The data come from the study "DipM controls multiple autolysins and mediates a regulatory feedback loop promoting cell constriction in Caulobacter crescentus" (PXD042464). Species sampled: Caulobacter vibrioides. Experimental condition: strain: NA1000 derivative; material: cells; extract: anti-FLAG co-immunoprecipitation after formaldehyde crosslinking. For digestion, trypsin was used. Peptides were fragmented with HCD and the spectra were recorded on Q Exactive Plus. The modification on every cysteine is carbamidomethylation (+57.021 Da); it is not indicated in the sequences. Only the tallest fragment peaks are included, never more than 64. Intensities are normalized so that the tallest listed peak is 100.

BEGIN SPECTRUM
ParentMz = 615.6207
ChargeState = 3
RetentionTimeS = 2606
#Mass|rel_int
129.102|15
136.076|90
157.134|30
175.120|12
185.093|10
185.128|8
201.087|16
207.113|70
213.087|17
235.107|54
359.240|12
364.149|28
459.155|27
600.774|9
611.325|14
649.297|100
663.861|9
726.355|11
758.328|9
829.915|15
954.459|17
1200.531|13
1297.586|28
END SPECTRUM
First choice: AYEALPDMDIDHDALR
Probability: 99%
Formula: C79H121N21O28S | Theoretical neutral mass: 1843.8411 Da | Mass error: -0.4 ppm | Bond coverage: 9 of 15 | Source protein: DNA recombination-mediator protein A, SMF family (dprA, A0A0H3C9B5) | Position in protein: 298-313
Interpreted peaks: 175.12 y(1), 359.24 y(3), 611.33 y(5), 726.36 y(6), 954.46 y(8), 1200.53 y(10), 600.77 y(10)²⁺, 1297.59 y(11), 649.30 y(11)²⁺, 235.11 b(2), 364.15 b(3), 207.11 a(2), 157.13 AL-CO internal, 185.09 PD-CO internal, 185.13 AL internal, 201.09 EA internal, 213.09 PD internal, 459.16 PDMD internal, 136.08 Y immonium